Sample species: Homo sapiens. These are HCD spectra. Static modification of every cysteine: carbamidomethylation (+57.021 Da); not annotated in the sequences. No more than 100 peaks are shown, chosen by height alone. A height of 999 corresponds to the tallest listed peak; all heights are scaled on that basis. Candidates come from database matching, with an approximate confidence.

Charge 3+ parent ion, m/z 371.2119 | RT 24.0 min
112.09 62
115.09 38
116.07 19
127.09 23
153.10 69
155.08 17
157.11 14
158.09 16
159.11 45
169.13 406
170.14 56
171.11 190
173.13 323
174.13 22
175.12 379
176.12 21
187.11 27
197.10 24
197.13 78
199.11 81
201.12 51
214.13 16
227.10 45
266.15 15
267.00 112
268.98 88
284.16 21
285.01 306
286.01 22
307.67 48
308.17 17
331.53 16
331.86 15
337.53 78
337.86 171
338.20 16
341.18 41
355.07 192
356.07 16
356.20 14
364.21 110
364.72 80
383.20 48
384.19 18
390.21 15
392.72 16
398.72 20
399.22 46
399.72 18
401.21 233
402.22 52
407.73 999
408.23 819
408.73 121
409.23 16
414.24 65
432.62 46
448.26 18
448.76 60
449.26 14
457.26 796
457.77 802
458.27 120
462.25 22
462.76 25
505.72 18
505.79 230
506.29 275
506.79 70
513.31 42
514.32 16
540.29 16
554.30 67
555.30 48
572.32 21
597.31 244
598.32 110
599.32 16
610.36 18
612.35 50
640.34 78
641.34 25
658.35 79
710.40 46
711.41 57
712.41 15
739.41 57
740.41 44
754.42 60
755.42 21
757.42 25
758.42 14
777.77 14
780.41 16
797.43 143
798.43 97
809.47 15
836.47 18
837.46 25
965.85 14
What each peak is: y1 175.12 | y3 401.21 | y5++ 307.67 | y6++ 364.21 | y7++ 407.73 | y8++ 457.26 | y9++ 505.79 | y9+++ 337.53 | b2 199.11 | y1-H2O 157.11 | y1-NH3 158.09 | y3-H2O 383.20 | y3-NH3 384.19 | y4-NH3 540.29 | y5-NH3 597.31 | y6-NH3 710.40 | y7-NH3 797.43 | y7-H2O++ 398.72 | y7-NH3++ 399.22 | y8-H2O++ 448.26 | a2 171.11 | internal VS-CO 159.11 | internal PV-CO 169.13 | internal SL-CO 173.13 | internal VS 187.11 | internal PV 197.13 | internal SL 201.12 | internal GR 214.13 | internal PE 227.10 | internal PVS-H2O 266.15 | internal PVS 284.16 | internal SLGR 414.24 | imm. R-NH3 112.09 | internal PV-CO M+1 170.14 | internal SL-CO M+1 174.13 | y1 M+1 176.12 | y5++ M+1 308.17 | y6++ M+1 364.72 | y7-NH3++ M+1 399.72 | y3 M+1 402.22 | y7++ M+1 408.23 | y7++ M+2 408.73 | y7++ M+3 409.23 | y8++ M+1 457.77 | y8++ M+2 458.27 | y9++ M+1 506.29 | y9++ M+2 506.79 | y5-NH3 M+1 598.32 | y5-NH3 M+2 599.32 | y7-NH3 M+1 798.43
Candidate sequences:
* TPVSLGRPER - high
PTMs: none; Precursor error: -0.6 ppm; Matched intensity: 77%; Protein: Tubulointerstitial nephritis antigen-like (TINAGL1, Q9GZM7); Organism: Homo sapiens; Observed mass: 1110.614 Da; Order not shown by the fragments: G6-R7, P8-E9